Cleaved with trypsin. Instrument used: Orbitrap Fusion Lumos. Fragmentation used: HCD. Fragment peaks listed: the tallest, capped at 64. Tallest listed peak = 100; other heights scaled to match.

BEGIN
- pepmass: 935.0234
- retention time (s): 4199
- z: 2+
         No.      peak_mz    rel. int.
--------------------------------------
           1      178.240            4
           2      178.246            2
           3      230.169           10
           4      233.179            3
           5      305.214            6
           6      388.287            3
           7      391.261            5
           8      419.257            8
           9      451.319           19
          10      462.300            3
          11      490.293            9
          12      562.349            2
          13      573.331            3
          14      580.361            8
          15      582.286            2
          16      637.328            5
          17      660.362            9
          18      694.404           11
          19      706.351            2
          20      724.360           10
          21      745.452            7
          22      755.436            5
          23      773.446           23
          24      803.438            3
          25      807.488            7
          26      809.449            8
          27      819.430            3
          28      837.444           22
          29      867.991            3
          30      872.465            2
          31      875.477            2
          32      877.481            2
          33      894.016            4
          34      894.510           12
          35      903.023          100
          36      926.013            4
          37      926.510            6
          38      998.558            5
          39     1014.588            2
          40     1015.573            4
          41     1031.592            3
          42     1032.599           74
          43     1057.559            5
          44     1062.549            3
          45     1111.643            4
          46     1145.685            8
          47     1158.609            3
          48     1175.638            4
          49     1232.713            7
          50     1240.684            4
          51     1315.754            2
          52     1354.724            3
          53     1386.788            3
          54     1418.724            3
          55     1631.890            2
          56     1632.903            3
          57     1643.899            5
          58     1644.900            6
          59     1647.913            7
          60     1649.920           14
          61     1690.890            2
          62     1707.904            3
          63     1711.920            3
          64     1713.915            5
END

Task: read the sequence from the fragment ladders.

Precursor at m/z 935.0234 and 2+, hence neutral mass 1868.032 Da.

Here is the y series, read from the C-terminus and starting from water plus a proton (19.018):
y1 451.319: +432.301 = K(+304.21)
y2 580.361: +129.042 = E
y3 694.404: +114.043 = N
y4 807.488: +113.084 = L/I
y6 1032.599: +225.111 = a gap (could be P + Q, in either order)
y7 1145.685: +113.086 = L/I
y8 1232.713: +87.028 = S
MH+ - last y ion: 636.33 = a gap that this step does not resolve

b ions, from the N-terminus, starting at a proton (1.007):
b1 419.257: +418.250 = N with the terminal +304.21
b2 490.293: +71.036 = A
b3 637.328: +147.035 = M(+15.99)
b4 724.360: +87.032 = S
b5 837.444: +113.084 = L/I
b7 1062.549: +225.105 = a gap (could be P + Q, in either order)
b8 1175.638: +113.089 = L/I
b10 1418.724: +243.086 = a gap (could be D + Q, or E + N, or G + W, in either order)
Delta (MH+ - H2O - last b): 432.30 = K(+304.21)

That gives (+304.21)-NAM(+15.99)SL<gap 225.105>LNEK(+304.21); these steps do not settle the rest. L = Leu or Ile.

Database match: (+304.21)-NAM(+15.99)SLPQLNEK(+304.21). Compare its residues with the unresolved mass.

The gap of 225.105 is PQ, calculated 225.111.
Peptide mass: 1868.032 Da (calculated).

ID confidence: 99%
Ion assignments: 305.21 whole tag, 391.26 a1, 419.26 b1, 451.32 y1, 462.30 a2, 490.29 b2, 562.35 y2-H2O, 573.33 b3-CH4SO, 580.36 y2, 582.29 PQLNE internal, 637.33 b3, 660.36 b4-CH4SO, 694.40 y3, 706.35 b4-H2O, 724.36 b4, 773.45 b5-CH4SO, 807.49 y4, 809.45 a5, 819.43 b5-H2O, 837.44 b5, 903.02 precursor-CH4SO 2+, 926.01 precursor-H2O 2+, 926.51 precursor-NH3 2+, 998.56 b7-CH4SO, 1014.59 y6-H2O, 1015.57 y6-NH3, 1032.60 y6, 1062.55 b7, 1111.64 b8-CH4SO, 1145.69 y7, 1158.61 b8-NH3, 1175.64 b8, 1232.71 y8, 1315.75 y9-CH4SO, 1354.72 b10-CH4SO, 1386.79 y10-CH4SO, 1418.72 b10